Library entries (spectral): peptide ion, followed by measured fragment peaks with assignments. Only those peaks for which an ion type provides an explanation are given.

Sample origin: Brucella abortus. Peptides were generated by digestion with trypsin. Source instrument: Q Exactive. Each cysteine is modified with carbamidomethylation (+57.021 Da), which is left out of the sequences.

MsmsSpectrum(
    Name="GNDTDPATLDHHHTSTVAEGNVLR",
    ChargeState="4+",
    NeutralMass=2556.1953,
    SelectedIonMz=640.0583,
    peaks=[(155.0457, 27, "b2-NH3"), (172.0720, 41, "b2"), (175.1199, 24, "y1"), (199.0727, 11, "internal DT-H2O"), (217.0830, 10, "internal DT"), (288.2043, 27, "y2"), (371.1231, 9, "b4-NH3"), (498.2588, 9, "internal PATLD"), (558.3358, 83, "y5"), (685.6863, 38, "y19+++"), (687.3824, 57, "y6"), (758.4185, 100, "y7"), (779.3982, 16, "y14++"), (857.4791, 10, "y8"), (893.4523, 9, "y16++"), (943.9835, 24, "y17++"), (958.5314, 22, "y9"), (1028.0215, 22, "y19++"), (1045.5612, 28, "y10"), (1146.6028, 22, "y11"), (1283.6696, 21, "y12")]
)
How sure: 0.99

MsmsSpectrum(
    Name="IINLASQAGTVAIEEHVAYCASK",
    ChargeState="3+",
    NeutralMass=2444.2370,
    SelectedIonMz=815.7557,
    peaks=[(199.1810, 83, "a2"), (216.0988, 12, "internal SQ"), (227.1755, 45, "b2"), (234.1452, 13, "y2"), (299.1718, 28, "internal NLA"), (341.2174, 100, "b3"), (426.3069, 12, "a4"), (454.3035, 12, "b4"), (465.2142, 21, "y4"), (628.2767, 19, "y5"), (699.3118, 44, "y6"), (798.3752, 20, "y7"), (817.8994, 17, "y15++"), (853.4119, 19, "y16++"), (908.9306, 13, "y17-NH3++"), (935.4464, 27, "y8"), (960.9609, 26, "y18++"), (987.9720, 11, "y19-NH3++"), (996.4753, 17, "y19++"), (1064.4911, 23, "y9"), (1193.5249, 50, "y10"), (1306.6204, 34, "y11"), (1377.6469, 60, "y12"), (1476.7352, 18, "y13"), (1477.7261, 18, "y13 isotope"), (1577.7435, 14, "y14"), (1634.7887, 17, "y15"), (1705.8358, 16, "y16")]
)
How sure: 0.99

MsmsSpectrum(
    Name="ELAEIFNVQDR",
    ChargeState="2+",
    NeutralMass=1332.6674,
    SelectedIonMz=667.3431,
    peaks=[(120.0814, 4, "F immonium"), (175.1195, 24, "y1"), (215.1396, 52, "a2"), (243.1342, 25, "b2"), (290.1459, 3, "y2"), (296.1609, 15, "b3-H2O"), (314.1724, 20, "b3"), (418.2056, 14, "y3"), (425.2033, 11, "b4-H2O"), (443.2133, 11, "b4"), (517.2699, 11, "y4"), (614.2927, 2, "y5-NH3"), (631.3172, 31, "y5"), (761.3636, 5, "y6-NH3"), (778.3861, 100, "y6"), (874.4407, 3, "y7-NH3"), (891.4707, 54, "y7"), (1020.5145, 32, "y8"), (1091.5509, 53, "y9")]
)
How sure: 0.99